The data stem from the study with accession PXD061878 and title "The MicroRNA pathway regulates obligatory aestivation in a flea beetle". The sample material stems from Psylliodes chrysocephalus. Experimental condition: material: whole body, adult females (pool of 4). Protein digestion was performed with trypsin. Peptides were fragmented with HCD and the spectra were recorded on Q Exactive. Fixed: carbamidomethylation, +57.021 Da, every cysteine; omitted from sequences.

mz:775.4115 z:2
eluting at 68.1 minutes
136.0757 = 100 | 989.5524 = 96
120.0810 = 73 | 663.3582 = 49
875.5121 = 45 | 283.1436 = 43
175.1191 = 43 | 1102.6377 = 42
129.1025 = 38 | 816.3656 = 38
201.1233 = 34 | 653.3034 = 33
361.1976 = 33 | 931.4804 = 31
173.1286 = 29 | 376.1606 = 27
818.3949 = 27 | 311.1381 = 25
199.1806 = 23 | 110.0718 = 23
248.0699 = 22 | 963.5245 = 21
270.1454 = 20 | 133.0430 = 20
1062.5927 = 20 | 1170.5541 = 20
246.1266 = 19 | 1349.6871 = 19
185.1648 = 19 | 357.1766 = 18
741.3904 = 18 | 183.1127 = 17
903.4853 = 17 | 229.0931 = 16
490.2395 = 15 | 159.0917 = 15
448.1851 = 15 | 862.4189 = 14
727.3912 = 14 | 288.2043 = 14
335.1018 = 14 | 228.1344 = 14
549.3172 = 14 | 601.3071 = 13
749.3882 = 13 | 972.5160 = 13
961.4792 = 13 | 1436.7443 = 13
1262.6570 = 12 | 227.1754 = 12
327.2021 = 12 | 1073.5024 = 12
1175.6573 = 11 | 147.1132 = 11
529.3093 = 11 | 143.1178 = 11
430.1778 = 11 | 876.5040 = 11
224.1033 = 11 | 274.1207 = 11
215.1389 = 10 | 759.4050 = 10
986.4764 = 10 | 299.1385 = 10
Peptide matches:
  ISSCLNVLNNFLR	near certain
PTMs: only the fixed ones; Chemical formula: C67H112N20O20S; Share of listed intensity explained: 43%; Backbone bonds with an ion: 10 of 12; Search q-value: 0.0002; Source protein: Uncharacterized protein (PSYICH_LOCUS366, A0A9P0G6K5); Residues: 1915-1927; Protein's organism: Psylliodes chrysocephalus; Neutral mass: 1548.808 Da
Ion assignments:
y(1)	175.1191
y(2)	288.2043
y(4)	549.3172
y(5)	663.3582
y(7)	875.5121
y(8)	989.5524
y(9)	1102.6377
y(10)	1262.6570
y(11)	1349.6871
y(12)	1436.7443
b(2)	201.1233
b(4)	448.1851
y(6)-NH3	759.4050
y(8)-NH3	972.5160
b(2)-H2O	183.1127
b(3)-H2O	270.1454
b(4)-H2O	430.1778
a(2)	173.1286
LNV internal	327.2021
SSC internal	335.1018
NNF internal	376.1606
F immonium	120.0810
C(cam) immonium	133.0430